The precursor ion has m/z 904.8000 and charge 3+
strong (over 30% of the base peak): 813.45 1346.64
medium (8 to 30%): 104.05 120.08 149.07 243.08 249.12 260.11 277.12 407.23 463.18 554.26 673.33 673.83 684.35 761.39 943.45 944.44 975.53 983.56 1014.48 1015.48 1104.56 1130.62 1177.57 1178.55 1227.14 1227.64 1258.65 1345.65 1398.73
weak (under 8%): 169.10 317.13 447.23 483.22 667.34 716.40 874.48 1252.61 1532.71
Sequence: MQGYNVLHPIGWDAFGLPAENAAIK
Conf.: fairly high
Also possible: none
PTMs: none; Chemical formula: C125H186N32O34S; Share of listed intensity explained: 52%; Backbone bonds with an ion: 7 of 24; From protein: Leucine--tRNA ligase (leuS, A0A8S0VVF4); Taxon: Acididesulfobacillus acetoxydans; Order taken from the database: M1-Q2, Y4-H8, P9-A14, G16-L17, A19-K25
What each peak is:
716.40,y7
813.45,y8
407.23,y8 2+
983.56,y10
1130.62,y11
1227.14,y23 2+
260.11,b2
317.13,b3
943.45,b8
243.08,b2-NH3
169.10,int PA
483.22,int PAENA
554.26,int PAENAA
104.05,imm M
120.08,imm F
1227.64,y23 2+ isotope
Another precursor seems to contribute: KLGANIGINSSLDDPIETLNSLTNGR (3+), giving y4 447.23, y7 761.39, y8 874.48, y10 1104.56, b14 1398.73

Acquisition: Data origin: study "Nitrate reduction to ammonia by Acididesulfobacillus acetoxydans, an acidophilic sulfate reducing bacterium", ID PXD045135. Sample: Acididesulfobacillus acetoxydans. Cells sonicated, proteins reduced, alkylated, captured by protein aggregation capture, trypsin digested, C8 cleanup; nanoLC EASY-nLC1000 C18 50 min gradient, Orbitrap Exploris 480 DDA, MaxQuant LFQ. Experimental condition: strain: DSM 29876; material: cells; medium: anoxic basal medium with glycerol and yeast extract; time: mid-exponential phase; treatment: nitrate as electron acceptor (20 mM nitrate). Digestion was done with trypsin. The mass spectrometer used was Orbitrap Exploris 480, with HCD as the fragmentation method.